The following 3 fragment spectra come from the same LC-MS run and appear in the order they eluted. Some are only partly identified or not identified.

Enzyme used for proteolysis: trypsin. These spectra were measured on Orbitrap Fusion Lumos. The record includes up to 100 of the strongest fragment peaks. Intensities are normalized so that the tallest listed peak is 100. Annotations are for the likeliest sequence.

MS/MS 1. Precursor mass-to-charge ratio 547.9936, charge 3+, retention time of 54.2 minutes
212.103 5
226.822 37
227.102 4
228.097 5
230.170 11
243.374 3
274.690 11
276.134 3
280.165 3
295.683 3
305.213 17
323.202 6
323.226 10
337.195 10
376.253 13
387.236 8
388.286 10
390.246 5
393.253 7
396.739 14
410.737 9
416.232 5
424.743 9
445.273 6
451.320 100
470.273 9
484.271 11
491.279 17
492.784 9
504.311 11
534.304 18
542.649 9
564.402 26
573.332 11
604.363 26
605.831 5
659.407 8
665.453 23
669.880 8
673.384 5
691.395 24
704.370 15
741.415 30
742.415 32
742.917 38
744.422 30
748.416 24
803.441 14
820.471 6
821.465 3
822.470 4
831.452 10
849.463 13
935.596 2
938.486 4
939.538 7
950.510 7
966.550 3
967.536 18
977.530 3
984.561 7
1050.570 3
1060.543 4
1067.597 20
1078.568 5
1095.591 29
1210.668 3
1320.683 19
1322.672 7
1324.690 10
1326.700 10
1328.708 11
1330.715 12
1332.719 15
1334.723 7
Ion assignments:
tag ion 305.213
b1 376.253
y1 451.320
b2 491.279
y2 564.402
b3 604.363
y3 665.453
b4-H2O 673.384
b4 691.395
b5 748.416
a6 821.465
a6 M+1 822.470
b6-H2O 831.452
b6 849.463
b7 977.530
a8 1050.570
b8 1078.568
Possible peptides:
1) (+304.21)-AS(+27.99)LSGTQTIK(+304.21) | 0.90
Modified residues: a TMTpro tag on the N-terminus, formylation on S2 and a TMTpro tag on K10
Share of listed intensity explained: 33%
Cleavages seen: 9 of 9
Observed mass: 1640.959 Da

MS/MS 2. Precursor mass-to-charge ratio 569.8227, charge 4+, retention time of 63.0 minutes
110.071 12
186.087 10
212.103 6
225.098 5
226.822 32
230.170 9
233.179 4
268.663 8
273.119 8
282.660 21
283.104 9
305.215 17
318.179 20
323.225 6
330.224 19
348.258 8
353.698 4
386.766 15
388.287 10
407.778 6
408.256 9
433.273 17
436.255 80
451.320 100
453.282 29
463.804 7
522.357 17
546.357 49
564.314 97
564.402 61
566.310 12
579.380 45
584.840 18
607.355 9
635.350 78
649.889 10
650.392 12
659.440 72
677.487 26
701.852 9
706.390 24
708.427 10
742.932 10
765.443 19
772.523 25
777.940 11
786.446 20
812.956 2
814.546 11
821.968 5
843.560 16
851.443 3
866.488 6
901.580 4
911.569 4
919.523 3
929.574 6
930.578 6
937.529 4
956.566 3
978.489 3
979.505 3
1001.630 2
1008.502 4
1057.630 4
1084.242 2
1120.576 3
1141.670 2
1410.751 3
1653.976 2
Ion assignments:
immonium H 110.071
internal GQ 186.087
internal SGQ 273.119
tag ion 305.215
y4^2 407.778
a1 408.256
b1 436.255
y1 451.320
b2 564.314
y2 564.402
y7-NH3^2 584.840
a3 607.355
b3 635.350
y8^2 649.889
y8^2 M+1 650.392
y3 677.487
b4 706.390
y12-NH3^2 812.956
y4 814.546
y5-H2O 911.569
y5 929.574
y5 M+1 930.578
b7 978.489
y6 1057.630
Possible peptides:
1) (+304.21)-MQAASGQLQQS(+27.99)HLLK(+304.21) | 0.90
Modified residues: a TMTpro tag on the N-terminus, formylation on S11 and a TMTpro tag on K15
Share of listed intensity explained: 51%
Cleavages seen: 11 of 14
Observed mass: 2275.262 Da

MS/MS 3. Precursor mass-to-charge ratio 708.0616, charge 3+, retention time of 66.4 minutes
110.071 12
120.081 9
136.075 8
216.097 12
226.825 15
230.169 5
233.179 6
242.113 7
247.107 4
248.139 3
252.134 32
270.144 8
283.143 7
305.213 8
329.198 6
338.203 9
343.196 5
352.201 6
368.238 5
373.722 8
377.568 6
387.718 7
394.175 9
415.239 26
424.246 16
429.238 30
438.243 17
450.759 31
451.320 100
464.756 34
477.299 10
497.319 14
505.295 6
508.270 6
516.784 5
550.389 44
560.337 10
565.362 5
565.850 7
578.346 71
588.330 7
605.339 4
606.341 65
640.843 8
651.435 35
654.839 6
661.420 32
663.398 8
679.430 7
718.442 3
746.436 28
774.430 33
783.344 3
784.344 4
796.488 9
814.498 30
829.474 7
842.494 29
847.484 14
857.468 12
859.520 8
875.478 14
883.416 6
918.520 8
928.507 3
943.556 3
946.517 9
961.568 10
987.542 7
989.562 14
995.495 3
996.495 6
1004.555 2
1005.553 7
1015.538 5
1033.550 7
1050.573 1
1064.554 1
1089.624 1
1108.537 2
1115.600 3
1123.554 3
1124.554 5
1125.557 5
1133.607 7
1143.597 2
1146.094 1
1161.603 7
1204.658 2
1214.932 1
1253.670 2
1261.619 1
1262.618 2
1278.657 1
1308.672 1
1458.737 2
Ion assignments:
immonium F 120.081
immonium Y 136.075
internal SQ 216.097
internal PAT-H2O 252.134
internal PAT 270.144
tag ion 305.213
y1 451.320
b2 477.299
y2 550.389
a3 578.346
b3-H2O 588.330
b3 606.341
y3 651.435
a5 746.436
b5 774.430
y4-H2O 796.488
y4 814.498
a6 847.484
b6-H2O 857.468
b6 875.478
a7 918.520
b7-H2O 928.507
y5-H2O 943.556
b7 946.517
y5 961.568
a8 1005.553
b8-H2O 1015.538
b8 1033.550
y6 1089.624
a9 1133.607
b9-H2O 1143.597
b9 1161.603
b10 1308.672
Possible peptides:
1) (+304.21)-TAT(+27.99)PATASQFYTVK(+304.21) | 0.25
2) (+304.21)-T(+27.99)ATPATASQFYTVK(+304.21) | 0.25
3) (+304.21)-TATPAT(+27.99)ASQFYTVK(+304.21) | 0.25
4) (+304.21)-TATPATAS(+27.99)QFYTVK(+304.21) | 0.15
5) other | 0.10
Observed mass: 2121.163 Da